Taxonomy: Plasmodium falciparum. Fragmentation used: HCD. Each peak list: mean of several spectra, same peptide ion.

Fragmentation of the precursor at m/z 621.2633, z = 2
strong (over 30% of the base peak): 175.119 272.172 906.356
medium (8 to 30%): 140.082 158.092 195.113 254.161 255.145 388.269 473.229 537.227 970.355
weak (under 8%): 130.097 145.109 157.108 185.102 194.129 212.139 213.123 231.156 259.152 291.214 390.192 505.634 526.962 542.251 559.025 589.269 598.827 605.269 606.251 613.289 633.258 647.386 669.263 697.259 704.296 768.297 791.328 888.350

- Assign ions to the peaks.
  intact tag = 145.109, y1-18 = 157.108, y1-17 = 158.092, y1 = 175.119, a1 = 231.156, y2-18 = 254.161, y2-17 = 255.145, b1 = 259.152, y2 = 272.172, b2 = 390.192, b3-64 = 473.229, b3 = 537.227, prec-64^2+ = 589.269, b4-64 = 633.258, a4 = 669.263, b4 = 697.259, b5-64 = 704.296, b5 = 768.297, b6-64 = 791.328, b7-64 = 906.356, b7 = 970.355

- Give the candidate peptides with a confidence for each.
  {"(itraq4)-NMM(ox)C(cam)ASDPR": 0.95}